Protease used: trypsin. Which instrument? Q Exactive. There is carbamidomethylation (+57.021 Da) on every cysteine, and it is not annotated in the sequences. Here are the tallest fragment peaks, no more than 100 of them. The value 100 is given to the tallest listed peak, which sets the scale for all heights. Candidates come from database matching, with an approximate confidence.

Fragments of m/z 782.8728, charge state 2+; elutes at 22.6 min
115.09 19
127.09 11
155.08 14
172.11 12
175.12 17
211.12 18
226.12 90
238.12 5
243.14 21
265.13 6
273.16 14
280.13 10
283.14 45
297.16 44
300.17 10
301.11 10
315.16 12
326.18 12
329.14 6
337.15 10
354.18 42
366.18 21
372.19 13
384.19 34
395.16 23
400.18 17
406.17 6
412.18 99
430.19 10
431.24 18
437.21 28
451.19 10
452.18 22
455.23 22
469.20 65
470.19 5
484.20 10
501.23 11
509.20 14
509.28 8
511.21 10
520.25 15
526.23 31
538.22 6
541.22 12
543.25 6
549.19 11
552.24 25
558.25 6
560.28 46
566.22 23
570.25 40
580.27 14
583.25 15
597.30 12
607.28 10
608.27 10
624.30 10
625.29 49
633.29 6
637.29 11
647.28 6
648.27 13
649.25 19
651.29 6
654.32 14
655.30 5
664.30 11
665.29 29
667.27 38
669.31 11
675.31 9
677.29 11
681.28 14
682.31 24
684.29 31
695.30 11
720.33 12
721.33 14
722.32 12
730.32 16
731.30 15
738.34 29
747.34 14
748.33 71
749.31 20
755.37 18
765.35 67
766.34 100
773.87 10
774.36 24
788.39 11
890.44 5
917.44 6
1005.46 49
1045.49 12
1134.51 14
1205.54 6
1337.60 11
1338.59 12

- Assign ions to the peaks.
  175.12 → y1
431.24 → y4
560.28 → y5
675.31 → y6
788.39 → y7
917.44 → y8
1045.49 → y9
1337.60 → y11
669.31 → y11^2
747.34 → y12^2
520.25 → b4
890.44 → b7
1005.46 → b8
1134.51 → b9
1205.54 → b10
543.25 → y5-17
329.14 → y6-18^2
738.34 → y12-18^2
211.12 → b2-17
437.21 → b7-17^2
773.87 → precursor-18^2
774.36 → precursor-17^2
1338.59 → y11 iso1

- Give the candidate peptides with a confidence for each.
  ARYEQELDEAQGR
P(correct): 99%